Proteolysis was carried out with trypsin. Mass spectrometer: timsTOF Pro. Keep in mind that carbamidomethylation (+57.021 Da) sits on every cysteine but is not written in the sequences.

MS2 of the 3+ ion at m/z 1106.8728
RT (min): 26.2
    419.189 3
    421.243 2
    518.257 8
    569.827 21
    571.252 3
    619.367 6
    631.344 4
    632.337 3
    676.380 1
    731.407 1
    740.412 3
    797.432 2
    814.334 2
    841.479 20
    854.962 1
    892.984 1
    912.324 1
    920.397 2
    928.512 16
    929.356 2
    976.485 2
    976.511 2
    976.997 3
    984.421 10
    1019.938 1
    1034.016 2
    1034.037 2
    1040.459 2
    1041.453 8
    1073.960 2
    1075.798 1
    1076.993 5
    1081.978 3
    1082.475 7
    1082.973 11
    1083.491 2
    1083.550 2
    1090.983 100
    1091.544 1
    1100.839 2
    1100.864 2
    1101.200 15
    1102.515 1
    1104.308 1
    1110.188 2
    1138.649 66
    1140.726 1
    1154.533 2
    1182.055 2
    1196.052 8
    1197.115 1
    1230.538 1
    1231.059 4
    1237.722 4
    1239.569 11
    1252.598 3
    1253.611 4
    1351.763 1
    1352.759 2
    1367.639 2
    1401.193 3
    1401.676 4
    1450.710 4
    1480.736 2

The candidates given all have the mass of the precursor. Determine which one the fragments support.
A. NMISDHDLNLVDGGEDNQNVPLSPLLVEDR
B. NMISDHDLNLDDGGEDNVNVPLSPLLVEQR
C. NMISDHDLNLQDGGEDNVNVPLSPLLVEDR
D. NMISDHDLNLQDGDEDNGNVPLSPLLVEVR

Candidate A. Looking at matched b and y ions, we get 31 for A, 4 for B, 23 for C and 4 for D.

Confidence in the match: high
Ion assignments:
- b20++, 1090.983
- y10, 1138.649
- y10++, 569.827
- y7, 841.479
- y8, 928.512
- precursor-NH3+++, 1101.200
- b23++, 1239.569
- b20-NH3++ isotope, 1082.973
- b18++, 984.421
- y4, 518.257
- b19++, 1041.453
- b22++, 1196.052
- b20-NH3++, 1082.475
- y11++, 619.367
- b23-NH3++, 1231.059
- b27++, 1450.710
- b11 isotope, 1253.611
- y11, 1237.722
- y5, 631.344
- y3, 419.189
- b11, 1252.598
- b26++, 1401.193
- y13++, 740.412
- b20-H2O++, 1081.978
- y18++, 976.485
- b17++, 920.397
- y20++, 1083.550
- b12, 1367.639
- y19++, 1034.016
- y7++, 421.243
- precursor-H2O+++, 1100.864
- y14++, 797.432
- b9, 1040.459
- y27++, 1480.736
- y12, 1351.763
- y22++, 1197.115
- y12++, 676.380
- y15++, 854.962
- b23-H2O++, 1230.538
- y13-H2O++, 731.407